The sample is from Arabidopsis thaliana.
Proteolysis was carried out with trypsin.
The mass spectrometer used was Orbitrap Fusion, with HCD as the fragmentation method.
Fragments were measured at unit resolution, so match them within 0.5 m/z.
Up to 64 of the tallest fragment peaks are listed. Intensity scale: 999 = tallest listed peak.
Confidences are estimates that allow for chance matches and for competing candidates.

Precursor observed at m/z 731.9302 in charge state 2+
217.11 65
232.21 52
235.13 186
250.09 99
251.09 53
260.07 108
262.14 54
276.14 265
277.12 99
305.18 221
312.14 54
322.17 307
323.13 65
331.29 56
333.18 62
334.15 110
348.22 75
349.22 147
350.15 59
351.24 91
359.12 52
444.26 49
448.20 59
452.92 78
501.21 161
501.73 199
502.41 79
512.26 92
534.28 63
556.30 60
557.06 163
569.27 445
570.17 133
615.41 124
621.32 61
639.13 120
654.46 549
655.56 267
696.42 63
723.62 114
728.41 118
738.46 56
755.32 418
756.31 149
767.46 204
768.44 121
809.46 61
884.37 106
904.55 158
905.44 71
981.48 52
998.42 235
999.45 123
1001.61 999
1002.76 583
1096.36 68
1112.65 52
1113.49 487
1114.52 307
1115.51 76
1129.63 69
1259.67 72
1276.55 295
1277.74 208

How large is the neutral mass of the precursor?
M = (m/z − 1.00728) × 2 = 1461.846 Da.

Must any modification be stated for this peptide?
No, nothing to report.

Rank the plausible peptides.
SVFQPHLPIIVGR
Posterior probability: 99%
Lower-ranked matches: none close

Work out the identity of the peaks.
232.21 is y2 | 331.29 is y3 | 334.15 is b3 | 452.92 is y8 2+ | 501.21 is y9 2+ or b9-H2O 2+ | 639.13 is y11 2+ | 654.46 is y6 | 655.56 is y6 13C | 696.42 is b6 | 767.46 is y7 | 768.44 is y7 13C | 809.46 is b7 | 904.55 is y8 | 905.44 is y8 13C | 1001.61 is y9 | 1002.76 is y9 13C | 1112.65 is y10-NH3 | 1129.63 is y10 | 1259.67 is y11-NH3

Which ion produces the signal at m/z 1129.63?
m/z 1129.63 is identified as y10, representing the last 10 residues (QPHLPIIVGR), charge 1+.